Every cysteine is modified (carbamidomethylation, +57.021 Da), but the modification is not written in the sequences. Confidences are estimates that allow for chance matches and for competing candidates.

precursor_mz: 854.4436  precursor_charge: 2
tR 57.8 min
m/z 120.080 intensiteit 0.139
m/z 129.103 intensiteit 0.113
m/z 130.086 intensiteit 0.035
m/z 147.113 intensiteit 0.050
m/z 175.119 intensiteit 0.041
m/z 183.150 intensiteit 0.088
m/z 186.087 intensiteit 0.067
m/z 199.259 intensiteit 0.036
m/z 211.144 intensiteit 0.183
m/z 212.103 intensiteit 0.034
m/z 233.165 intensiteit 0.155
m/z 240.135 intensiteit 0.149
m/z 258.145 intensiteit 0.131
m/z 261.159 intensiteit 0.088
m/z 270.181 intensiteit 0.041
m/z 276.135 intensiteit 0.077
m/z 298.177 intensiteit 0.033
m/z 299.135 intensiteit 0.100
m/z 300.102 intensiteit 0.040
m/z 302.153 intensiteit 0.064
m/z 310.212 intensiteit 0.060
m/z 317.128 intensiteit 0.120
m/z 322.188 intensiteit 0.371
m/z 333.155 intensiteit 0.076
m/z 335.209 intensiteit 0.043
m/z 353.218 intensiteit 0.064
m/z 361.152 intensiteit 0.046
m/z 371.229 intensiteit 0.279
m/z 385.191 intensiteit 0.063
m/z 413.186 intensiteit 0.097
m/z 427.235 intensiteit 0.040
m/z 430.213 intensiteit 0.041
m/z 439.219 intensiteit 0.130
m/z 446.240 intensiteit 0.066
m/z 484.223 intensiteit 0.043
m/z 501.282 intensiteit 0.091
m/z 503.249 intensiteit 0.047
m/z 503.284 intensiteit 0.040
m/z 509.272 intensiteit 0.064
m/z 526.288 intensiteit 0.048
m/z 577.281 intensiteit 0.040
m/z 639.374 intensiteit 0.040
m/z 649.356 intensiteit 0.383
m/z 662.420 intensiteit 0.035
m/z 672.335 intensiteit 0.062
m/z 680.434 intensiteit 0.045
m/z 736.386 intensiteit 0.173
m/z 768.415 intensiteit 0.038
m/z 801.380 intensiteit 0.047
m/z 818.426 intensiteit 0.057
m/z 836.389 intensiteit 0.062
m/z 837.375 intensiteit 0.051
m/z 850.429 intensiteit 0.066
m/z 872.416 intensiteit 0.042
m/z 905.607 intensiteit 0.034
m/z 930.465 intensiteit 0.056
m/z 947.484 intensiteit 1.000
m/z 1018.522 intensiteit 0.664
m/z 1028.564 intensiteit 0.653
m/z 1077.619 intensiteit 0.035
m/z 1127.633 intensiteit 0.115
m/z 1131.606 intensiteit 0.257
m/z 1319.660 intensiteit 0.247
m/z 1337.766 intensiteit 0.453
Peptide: LFQGMIAPNSPIYEK (almost certain, 99%)
Mods: none; Theoretical neutral mass: 1706.8702 Da; Share of listed intensity explained: 59%; Bonds covered: 11 of 14; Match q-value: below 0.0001
Peaks accounted for:
- immonium F, 120.080
- y1-H2O, 129.103
- y1-NH3, 130.086
- y1, 147.113
- internal PI-CO, 183.150
- internal QG, 186.087
- internal PI, 211.144
- internal PN, 212.103
- a2, 233.165
- y2-H2O, 258.145
- b2, 261.159
- internal FQ, 276.135
- internal SPI, 298.177
- internal PNS, 299.135
- internal GMI, 302.153
- internal QGM, 317.128
- internal FQG, 333.155
- internal QGMI, 430.213
- y3, 439.219
- b4, 446.240
- internal PIYE, 503.249
- internal PNSPI, 509.272
- b5, 577.281
- y5, 649.356
- internal PNSPIY, 672.335
- y6, 736.386
- y7, 850.429
- y8-NH3, 930.465
- y8, 947.484
- y9, 1018.522
- y10, 1131.606
- y12, 1319.660
Further peaks fit a co-eluting peptide: EKLPLVPLSVELENK (2+), giving b3 371.229, y4 503.284, b6 680.434, y7 818.426, y9 1028.564, y10 1127.633, y12 1337.766

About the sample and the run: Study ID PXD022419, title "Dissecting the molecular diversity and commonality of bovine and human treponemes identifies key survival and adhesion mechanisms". Sample details: organism: Treponema phagedenis; material: cell pellet. The peptides come from proteins digested with trypsin. Measurements were performed with Q Exactive as the instrument.